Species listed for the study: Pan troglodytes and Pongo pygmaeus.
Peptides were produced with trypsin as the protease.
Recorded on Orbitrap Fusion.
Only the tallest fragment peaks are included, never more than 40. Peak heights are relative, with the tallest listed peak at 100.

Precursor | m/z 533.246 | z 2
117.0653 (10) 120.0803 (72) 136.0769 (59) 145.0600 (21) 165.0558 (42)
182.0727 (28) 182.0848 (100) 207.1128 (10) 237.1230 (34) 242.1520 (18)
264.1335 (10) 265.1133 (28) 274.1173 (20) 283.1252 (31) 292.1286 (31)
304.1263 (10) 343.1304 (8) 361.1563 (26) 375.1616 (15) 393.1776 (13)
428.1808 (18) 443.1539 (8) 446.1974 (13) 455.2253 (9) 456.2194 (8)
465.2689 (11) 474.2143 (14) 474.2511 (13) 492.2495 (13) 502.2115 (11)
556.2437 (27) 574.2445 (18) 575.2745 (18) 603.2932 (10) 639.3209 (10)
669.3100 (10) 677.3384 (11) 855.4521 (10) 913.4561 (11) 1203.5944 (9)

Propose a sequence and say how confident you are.
  GSFSIQYTY	0.99

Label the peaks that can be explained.
117.0653 = a2 | 120.0803 = imm F | 136.0769 = imm Y | 145.0600 = b2 | 182.0848 = y1 | 264.1335 = a3 | 265.1133 = y2-H2O | 274.1173 = b3-H2O | 283.1252 = y2 | 292.1286 = b3 | 361.1563 = b4-H2O | 393.1776 = internal-QYT | 428.1808 = y3-H2O | 446.1974 = y3 | 492.2495 = b5 | 556.2437 = y4-H2O | 574.2445 = y4

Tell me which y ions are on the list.
y1, y2, y3 and y4.

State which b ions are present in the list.
b2, b3 and b5.

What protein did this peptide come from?
Semenogelin I isoform a preproprotein (SEMG1, A4K2P2, Pan troglodytes), residues 61 to 69; it is shared, with other genes numbering 1.

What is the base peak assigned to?
The peak at m/z 182.0848 belongs to y1, i.e. the last residue (Y), charge 1+.